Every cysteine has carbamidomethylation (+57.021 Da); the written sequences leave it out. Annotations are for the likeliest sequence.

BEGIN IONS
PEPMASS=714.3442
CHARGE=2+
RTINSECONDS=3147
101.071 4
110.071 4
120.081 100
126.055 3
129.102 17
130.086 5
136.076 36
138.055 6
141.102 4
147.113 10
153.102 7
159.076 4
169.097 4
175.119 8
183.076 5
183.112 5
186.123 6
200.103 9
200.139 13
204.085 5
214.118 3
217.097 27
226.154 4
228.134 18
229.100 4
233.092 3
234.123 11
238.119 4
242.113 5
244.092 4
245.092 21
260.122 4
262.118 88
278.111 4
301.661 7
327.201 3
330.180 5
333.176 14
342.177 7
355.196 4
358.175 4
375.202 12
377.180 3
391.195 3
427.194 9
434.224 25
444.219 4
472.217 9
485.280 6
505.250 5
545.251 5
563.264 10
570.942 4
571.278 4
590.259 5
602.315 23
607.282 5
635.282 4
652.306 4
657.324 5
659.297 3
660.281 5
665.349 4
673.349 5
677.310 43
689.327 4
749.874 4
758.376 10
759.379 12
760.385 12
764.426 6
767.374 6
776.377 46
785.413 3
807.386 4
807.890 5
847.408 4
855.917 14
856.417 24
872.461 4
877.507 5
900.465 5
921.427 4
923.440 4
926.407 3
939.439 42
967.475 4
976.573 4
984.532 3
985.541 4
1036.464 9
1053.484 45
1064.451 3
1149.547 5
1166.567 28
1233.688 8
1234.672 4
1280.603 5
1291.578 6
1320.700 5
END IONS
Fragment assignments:
m/z 147.113: y1 +K
m/z 333.176: y3 +GE
m/z 434.224: y4 +T
m/z 563.264: y5 +E
m/z 677.310: y6 +N
m/z 776.377: y7 +V
m/z 939.439: y8 +Y
m/z 1053.484: y9 +N
m/z 1166.567: y10 +L
m/z 1280.603: y11 +N
m/z 262.118: b2 +FN
m/z 375.202: b3 +L
m/z 652.306: b5 +NY
m/z 129.102: y1-H2O
m/z 130.086: y1-NH3
m/z 545.251: y5-H2O
m/z 659.297: y6-H2O
m/z 660.281: y6-NH3
m/z 921.427: y8-H2O
m/z 1036.464: y9-NH3
m/z 1149.547: y10-NH3
m/z 245.092: b2-NH3
m/z 358.175: b3-NH3
m/z 472.217: b4-NH3
m/z 635.282: b5-NH3
m/z 847.408: b7-H2O
m/z 234.123: a2
m/z 159.076: internal TG
m/z 186.123: internal VN-CO
m/z 200.139: internal NL-CO
m/z 214.118: internal VN
m/z 228.134: internal NL
m/z 244.092: internal NE
m/z 278.111: internal NY
m/z 342.177: internal NLN
m/z 377.180: internal NYV
m/z 391.195: internal LNY
m/z 120.081: imm F
m/z 136.076: imm Y
Hits:
1) FNLNYVNETGEK - 99%
PTMs: none | Calculated monoisotopic mass: 1426.6729 Da | Precursor mass error: +0.7 ppm | Explained intensity: 64% | Cleavages seen: 10 of 11 | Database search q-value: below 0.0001 | Neutral mass: 1426.674 Da | Stretches of unproven order: G10-E11

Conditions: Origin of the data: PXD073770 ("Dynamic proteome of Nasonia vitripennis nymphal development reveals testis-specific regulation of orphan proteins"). The sample is from Nasonia vitripennis. Protease: trypsin. Run on Q Exactive HF.